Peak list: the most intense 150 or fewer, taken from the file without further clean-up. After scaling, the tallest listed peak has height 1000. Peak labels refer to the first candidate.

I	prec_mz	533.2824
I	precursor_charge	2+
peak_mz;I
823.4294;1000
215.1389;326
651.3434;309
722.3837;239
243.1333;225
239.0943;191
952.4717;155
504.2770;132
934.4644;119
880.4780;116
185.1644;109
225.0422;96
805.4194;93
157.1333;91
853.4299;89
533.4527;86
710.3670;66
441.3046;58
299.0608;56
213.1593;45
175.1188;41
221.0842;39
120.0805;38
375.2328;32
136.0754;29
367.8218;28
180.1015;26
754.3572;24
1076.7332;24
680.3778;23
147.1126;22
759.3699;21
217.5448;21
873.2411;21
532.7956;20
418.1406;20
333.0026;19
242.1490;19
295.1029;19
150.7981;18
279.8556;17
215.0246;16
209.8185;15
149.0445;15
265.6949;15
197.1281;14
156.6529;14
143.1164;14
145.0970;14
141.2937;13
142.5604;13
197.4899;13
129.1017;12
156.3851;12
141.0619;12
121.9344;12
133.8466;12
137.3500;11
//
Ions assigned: 175.12: y1+, 375.23: y3+, 504.28: y4+, 651.34: y5+, 722.38: y6+, 823.43: y7+, 952.47: y8+, 243.13: b2+, 805.42: y7-H2O+, 934.46: y8-H2O+, 215.14: a2+, 120.08: imm. F
Proposed sequence: LETAFESLR
Estimated probability: 0.99
Mods: none
Monoisotopic mass: 1064.5502 Da
Bond coverage: 7 of 8
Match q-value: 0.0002
Measured neutral mass: 1064.550 Da

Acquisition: Taxon: Arabidopsis thaliana. Co-immunoprecipitation with anti-YFP beads coupled to shotgun proteomics was used to identify proteins bound to the plastid protein MKIP1 in Arabidopsis lines expressing MKIP1-YFP, with untransformed wild-type (Col-0) plants as controls. Three independent experiments with multiple replicate plants were analysed separately. Recorded for this sample: strain: Col-0; extract: anti-YFP co-immunoprecipitate. Proteins were digested with trypsin. The instrument used was Q Exactive. The software merged each recognised isotope cluster into one peak at charge 1.